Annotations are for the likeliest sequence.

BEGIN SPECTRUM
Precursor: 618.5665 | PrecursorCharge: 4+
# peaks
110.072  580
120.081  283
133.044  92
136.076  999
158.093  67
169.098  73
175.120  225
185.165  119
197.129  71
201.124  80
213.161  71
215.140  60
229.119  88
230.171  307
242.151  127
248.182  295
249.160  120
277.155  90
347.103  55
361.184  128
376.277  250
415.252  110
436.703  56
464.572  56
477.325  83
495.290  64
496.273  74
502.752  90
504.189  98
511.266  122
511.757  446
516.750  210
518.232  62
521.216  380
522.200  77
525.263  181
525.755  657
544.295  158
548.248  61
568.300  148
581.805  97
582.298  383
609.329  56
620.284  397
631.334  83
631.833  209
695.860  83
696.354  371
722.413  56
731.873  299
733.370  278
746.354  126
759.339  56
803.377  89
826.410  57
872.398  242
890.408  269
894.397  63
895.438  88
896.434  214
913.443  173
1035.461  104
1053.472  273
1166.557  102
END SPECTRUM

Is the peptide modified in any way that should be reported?
Yes. To be listed: a TMT 6/10/11-plex tag on the N-terminus, deamidation on Q1, carbamidomethylation on C4 and carbamidomethylation on C16.

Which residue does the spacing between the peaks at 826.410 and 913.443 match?
The gap equals 87.033 and corresponds to serine (S), which has a residue mass of 87.032.

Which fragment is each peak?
{"y1": 175.120, "y3": 361.184, "y4": 521.216, "y5": 620.284, "y6": 733.370, "y7": 896.434, "b2": 496.273, "b5": 826.410, "b6": 913.443, "b7++": 525.755, "b8++": 582.298, "b9++": 631.833, "b10++": 696.354, "b10+++": 464.572, "b11++": 731.873, "y1-NH3": 158.093, "y4-NH3": 504.189, "b6-H2O": 895.438, "b7-H2O++": 516.750, "LV-CO internal": 185.165, "VE-CO internal": 201.124, "LV internal": 213.161, "VE internal": 229.119, "LY-CO internal": 249.160, "LY internal": 277.155, "C[Carbamidomethyl]GE internal": 347.103, "H immonium": 110.072, "C(cam) immonium": 133.044, "Y immonium": 136.076, "intact tag": 230.171}

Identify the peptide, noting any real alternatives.
[TMT6plex]-Q[Deamidated]HLC[Carbamidomethyl]GSHLVEALYLVC[Carbamidomethyl]GER, near certain, 99%

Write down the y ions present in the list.
y1, y3, y4, y5, y6 and y7.

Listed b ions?
b2, b5, b6, b7, b8, b9, b10 and b11.

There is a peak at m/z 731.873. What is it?
m/z 731.873 = b11++; the first 11 residues (QHLCGSHLVEA), charge 2+.